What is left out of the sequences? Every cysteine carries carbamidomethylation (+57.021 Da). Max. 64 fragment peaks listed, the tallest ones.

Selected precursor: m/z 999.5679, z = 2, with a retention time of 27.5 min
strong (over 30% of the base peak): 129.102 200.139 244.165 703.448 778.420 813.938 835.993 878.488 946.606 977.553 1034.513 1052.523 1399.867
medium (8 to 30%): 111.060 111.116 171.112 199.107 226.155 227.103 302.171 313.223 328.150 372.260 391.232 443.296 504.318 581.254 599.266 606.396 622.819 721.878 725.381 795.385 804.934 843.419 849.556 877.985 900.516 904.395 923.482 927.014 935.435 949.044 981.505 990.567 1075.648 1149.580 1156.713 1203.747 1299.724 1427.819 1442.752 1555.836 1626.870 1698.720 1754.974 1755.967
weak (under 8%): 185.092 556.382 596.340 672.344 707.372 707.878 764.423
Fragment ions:
129.102,y1-H2O
946.606,y9
835.993,y16++
813.938,b16++
1052.523,b10
244.165,y2
778.420,b15++
1034.513,b10-H2O
200.139,internal-AK
878.488,b17++ isotope
1399.867,y13
877.985,b17++
372.260,y3
328.150,b3
599.266,b6
1626.870,b16
1555.836,b15
721.878,b14++
990.567,precursor-H2O++
199.107,b2
581.254,b6-H2O
1442.752,b14
923.482,b9
900.516,y17++
1203.747,y11
1075.648,y10
226.155,y2-H2O
443.296,y4
795.385,b8
1755.967,b17 isotope
171.112,a2
949.044,y18++
504.318,internal-PPPVL
391.232,internal-PPPV
606.396,internal-PPVLAK
1149.580,b11
1754.974,b17
849.556,y8
313.223,internal-LAK
804.934,b16-H2O++
227.103,internal-PE
185.092,internal-PS
672.344,b13++
596.340,internal-PSSPVK
556.382,y5
Peptide candidates:
  TPEPSSPVKEPPPVLAKPK (99%)
Formula: C92H152N22O27 | Calculated monoisotopic mass: 1997.1197 Da | Error: +0.8 ppm | Intensity explained: 79% | From protein: Myopalladin (MYPN, Q86TC9) | Neutral mass: 1997.121 Da | Order not shown by the fragments: P4-S6, P7-V8, P18-K19

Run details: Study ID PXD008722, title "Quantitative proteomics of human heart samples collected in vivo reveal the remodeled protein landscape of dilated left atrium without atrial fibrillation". The specimen is from Homo sapiens. The sample: material: right atrium biopsy; clinical group: mitral valve regurgitation; fraction: 11. Enzyme used for proteolysis: trypsin. Acquired on Q Exactive with HCD.